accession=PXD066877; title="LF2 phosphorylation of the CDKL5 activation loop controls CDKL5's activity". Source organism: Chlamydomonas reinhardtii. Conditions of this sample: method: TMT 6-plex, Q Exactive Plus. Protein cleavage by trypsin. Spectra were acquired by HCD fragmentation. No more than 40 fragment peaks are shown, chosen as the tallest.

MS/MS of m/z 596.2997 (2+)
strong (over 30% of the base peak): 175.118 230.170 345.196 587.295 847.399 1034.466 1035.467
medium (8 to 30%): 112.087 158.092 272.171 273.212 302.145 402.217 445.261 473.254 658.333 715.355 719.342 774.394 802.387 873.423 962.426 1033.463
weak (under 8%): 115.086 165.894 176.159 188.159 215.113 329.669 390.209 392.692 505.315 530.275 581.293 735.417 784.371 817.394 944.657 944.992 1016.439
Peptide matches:
1. (+229.16)-DGAGGAGSASGR (prob. 0.99)
Mass error: +0.5 ppm; Share of listed intensity explained: 67%; Cleavages seen: 10 of 11; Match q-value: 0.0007; From protein: non-specific serine/threonine protein kinase (CHLRE_02g107800v5, A0A2K3E2S1); Residues whose order the peaks leave open: S10-G11
Fragment ions: 175.118 is y1 | 390.209 is y4 | 719.342 is y9 | 847.399 is y11 | 345.196 is b1 | 402.217 is b2 | 473.254 is b3 | 530.275 is b4 | 587.295 is b5 | 658.333 is b6 | 715.355 is b7 | 802.387 is b8 | 873.423 is b9 | 158.092 is y1-NH3 | 215.113 is y2-NH3 | 302.145 is y3-NH3 | 784.371 is b8-H2O | 445.261 is a3 | 774.394 is a8 | 112.087 is imm(R-NH3) | 230.170 is whole tag